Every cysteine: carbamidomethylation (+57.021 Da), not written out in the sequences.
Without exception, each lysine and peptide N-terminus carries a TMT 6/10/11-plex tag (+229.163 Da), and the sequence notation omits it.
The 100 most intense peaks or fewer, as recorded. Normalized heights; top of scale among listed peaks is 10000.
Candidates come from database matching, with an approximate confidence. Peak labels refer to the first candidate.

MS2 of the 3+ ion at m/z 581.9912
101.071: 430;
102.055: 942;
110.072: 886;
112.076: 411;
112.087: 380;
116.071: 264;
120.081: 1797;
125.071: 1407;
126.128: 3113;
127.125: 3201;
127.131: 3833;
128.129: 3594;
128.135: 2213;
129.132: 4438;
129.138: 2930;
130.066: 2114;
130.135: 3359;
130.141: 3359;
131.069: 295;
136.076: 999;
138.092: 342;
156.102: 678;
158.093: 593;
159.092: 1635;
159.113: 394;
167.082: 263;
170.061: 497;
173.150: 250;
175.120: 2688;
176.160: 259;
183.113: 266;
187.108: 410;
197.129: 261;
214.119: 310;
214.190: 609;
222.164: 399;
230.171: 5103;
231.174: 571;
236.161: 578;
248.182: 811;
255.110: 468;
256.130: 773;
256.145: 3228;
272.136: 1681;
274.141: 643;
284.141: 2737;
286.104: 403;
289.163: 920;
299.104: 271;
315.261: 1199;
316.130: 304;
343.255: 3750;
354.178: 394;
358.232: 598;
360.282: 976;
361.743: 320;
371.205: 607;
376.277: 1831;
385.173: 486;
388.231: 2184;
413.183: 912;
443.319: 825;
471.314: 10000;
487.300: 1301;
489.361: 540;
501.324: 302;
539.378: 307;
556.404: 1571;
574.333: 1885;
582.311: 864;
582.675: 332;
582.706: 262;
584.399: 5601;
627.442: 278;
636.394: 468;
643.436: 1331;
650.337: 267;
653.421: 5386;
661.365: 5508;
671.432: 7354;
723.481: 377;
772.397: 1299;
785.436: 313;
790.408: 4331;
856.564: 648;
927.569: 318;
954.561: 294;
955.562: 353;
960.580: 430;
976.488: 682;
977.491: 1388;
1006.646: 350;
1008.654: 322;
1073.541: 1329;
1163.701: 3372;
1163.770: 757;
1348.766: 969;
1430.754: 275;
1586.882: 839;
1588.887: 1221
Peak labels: y_1 +R (175.120) | y_2 +N (289.163) | y_3 +V (388.231) | y_4 +V (487.300) | y_5 +S (574.333) | y_6 +S (661.365) | y_7 +E (790.408) | y_8 +W (976.488) | y_9 +P (1073.541) | b_1 +L (343.255) | b_2 +Q (471.314) | b_3 +L (584.399) | b_4 +S (671.432) | b_6 +PW (954.561) | y_1-NH3 (158.093) | y_2-NH3 (272.136) | y_3-NH3 (371.205) | y_7-H2O (772.397) | b_4-H2O (653.421) | a_1 (315.261) | a_2 (443.319) | a_3 (556.404) | a_4 (643.436) | internal-SV-CO (159.113) | internal-SV (187.108) | internal-VN (214.119) | internal-SSV-H2O (256.130) | internal-PW-CO (256.145) | internal-SSV (274.141) | internal-PW (284.141) | internal-WE (316.130) | internal-PWE (413.183) | Imm-Q (101.071) | Imm-E (102.055) | Imm-R-NH3 (112.087) | Imm-W (159.092) | intact tag (230.171) | reporter ion (126.128) | reporter ion (127.125) | reporter ion (127.131) | reporter ion (128.129) | reporter ion (128.135) | reporter ion (129.132) | reporter ion (129.138) | reporter ion (130.135) | reporter ion (130.141) | intact tag isotope (231.174) | b_6 isotope (955.562)
Candidates:
  LQLSPWESSVVNR, 99%
PTMs: only the fixed ones
Elemental formula: C75[13C]4H127N20[15N]O23
Explained intensity: 76%
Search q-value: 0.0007
Protein: Ensconsin (MAP7, Q14244)
Protein's organism: Homo sapiens
Precursor neutral mass: 1742.952 Da

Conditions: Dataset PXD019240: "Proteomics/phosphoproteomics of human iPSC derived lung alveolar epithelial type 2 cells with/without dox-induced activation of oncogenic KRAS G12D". Sample: Homo sapiens. Sample details: strain: iPSC line with NKX2-1 GFP and SFTPC tdTomato reporters; material: iPSC-derived alveolar epithelial type 2 cells; genotype: doxycycline-inducible KRAS G12D in AAVS1; extract: whole proteome; tmt mix: doxycycline vs vehicle. The proteins had been digested by trypsin. Instrument of acquisition: Q Exactive HF-X. Multiply charged fragments may be listed at their singly charged m/z, since the data were charge-deconvoluted.